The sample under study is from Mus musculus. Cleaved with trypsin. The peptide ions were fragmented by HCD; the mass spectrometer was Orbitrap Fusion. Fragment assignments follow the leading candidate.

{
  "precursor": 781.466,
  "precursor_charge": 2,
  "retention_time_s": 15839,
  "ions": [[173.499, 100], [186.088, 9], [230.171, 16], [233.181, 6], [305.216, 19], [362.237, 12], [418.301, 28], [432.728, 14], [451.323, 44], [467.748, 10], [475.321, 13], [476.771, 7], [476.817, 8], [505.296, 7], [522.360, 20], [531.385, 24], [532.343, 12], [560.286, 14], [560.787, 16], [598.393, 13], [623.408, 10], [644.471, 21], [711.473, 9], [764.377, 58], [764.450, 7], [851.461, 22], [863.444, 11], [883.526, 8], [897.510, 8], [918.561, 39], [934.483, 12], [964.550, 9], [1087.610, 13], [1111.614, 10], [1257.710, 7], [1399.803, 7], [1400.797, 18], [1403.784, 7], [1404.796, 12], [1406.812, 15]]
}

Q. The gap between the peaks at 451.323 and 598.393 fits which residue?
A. The observed gap, 147.070, agrees with the residue mass of phenylalanine (F), 147.068.

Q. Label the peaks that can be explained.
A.
451.323: y1
598.393: y2
711.473: y3
883.526: y5
1087.610: y7
362.237: b1
475.321: b2
532.343: b3
851.461: b6
964.550: b7
1111.614: b8
305.216: whole tag

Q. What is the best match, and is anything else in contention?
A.
1. [TMTpro]-GIGFGDIFK[TMTpro] (high, 99%)
Further peaks fit a co-eluting peptide: [TMTpro]-AEGSDVANAVLDGADC[Carbamidomethyl]IM[Oxidation]LSGETAK[TMTpro]/4 at m/z 780.40, with b2 505.296, y2 522.360, y3 623.408, b5 764.377, b6 863.444, b7 934.483